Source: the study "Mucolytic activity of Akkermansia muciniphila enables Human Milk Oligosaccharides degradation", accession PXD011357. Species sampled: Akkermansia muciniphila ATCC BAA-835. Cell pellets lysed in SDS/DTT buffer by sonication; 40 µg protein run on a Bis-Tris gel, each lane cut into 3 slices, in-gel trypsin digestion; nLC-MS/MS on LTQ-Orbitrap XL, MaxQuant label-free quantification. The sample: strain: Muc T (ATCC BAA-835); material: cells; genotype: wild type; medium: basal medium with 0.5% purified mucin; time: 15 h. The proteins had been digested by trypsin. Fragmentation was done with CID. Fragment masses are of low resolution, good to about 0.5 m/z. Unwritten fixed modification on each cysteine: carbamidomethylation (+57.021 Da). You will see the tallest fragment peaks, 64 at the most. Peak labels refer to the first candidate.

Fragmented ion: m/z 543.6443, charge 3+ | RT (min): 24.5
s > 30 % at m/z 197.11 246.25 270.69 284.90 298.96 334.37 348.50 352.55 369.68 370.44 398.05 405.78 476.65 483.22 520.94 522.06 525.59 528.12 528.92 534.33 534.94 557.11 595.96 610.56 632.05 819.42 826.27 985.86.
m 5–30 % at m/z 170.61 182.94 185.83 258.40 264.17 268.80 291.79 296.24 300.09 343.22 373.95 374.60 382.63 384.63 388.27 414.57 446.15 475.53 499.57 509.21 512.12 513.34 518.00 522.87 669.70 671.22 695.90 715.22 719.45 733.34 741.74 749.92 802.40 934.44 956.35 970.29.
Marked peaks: b5++ at 291.79 | b6++ at 348.50 | b7++ at 405.78 | y5 at 475.53 | b4 at 483.22 | y8 at 819.42 | y9 at 934.44
Matches: {"TRKPVLDCIAASGLK": 0.95}
Modified residues: only the fixed ones | Chemical formula: C70H125N21O21S | Calculated monoisotopic mass: 1627.9080 Da | Precursor mass error: +1.9 ppm | Intensity explained: 10% | Backbone bonds with an ion: 5 of 14 | Protein: Chaperone protein DnaK (dnaK, B2UKV6) | Location: 313-327 | Species: Akkermansia muciniphila | Observed mass: 1627.911 Da